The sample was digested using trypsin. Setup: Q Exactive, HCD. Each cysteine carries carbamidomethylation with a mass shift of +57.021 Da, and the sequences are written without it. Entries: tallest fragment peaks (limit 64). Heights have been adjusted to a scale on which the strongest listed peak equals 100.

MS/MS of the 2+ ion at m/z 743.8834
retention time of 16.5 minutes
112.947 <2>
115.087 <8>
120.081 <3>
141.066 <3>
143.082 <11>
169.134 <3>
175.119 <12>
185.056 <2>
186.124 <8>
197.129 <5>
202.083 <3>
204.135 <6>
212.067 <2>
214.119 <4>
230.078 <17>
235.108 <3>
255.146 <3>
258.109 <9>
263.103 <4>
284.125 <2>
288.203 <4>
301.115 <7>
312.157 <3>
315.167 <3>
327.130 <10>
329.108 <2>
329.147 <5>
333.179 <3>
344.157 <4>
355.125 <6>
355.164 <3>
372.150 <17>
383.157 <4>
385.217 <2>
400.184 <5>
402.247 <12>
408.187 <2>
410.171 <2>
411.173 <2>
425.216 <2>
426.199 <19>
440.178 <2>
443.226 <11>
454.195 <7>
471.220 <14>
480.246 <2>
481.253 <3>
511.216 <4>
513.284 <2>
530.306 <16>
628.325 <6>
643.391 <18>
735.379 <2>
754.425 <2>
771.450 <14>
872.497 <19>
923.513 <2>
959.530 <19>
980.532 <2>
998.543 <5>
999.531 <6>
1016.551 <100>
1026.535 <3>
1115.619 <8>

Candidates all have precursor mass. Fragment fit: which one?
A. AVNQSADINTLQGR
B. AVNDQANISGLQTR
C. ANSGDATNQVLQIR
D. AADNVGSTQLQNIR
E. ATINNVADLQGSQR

Candidate D. Counting the matched b and y ions gives 1 for A, 3 for B, 2 for C, 14 for D and 1 for E.

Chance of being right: 99%
Labelled peaks:
175.119,y1
288.203,y2
402.247,y3
530.306,y4
643.391,y5
771.450,y6
872.497,y7
959.530,y8
1016.551,y9
1115.619,y10
143.082,b2
258.109,b3
372.150,b4
471.220,b5
385.217,y3-NH3
513.284,y4-NH3
754.425,y6-NH3
998.543,y9-H2O
999.531,y9-NH3
355.125,b4-NH3
454.195,b5-NH3
511.216,b6-NH3
115.087,a2
344.157,a4
443.226,a5
735.379,precursor-NH3++
186.124,NV-CO internal
202.083,DN-CO internal
214.119,NV internal
230.078,DN internal
301.115,ADN internal
329.147,DNV internal
400.184,ADNV internal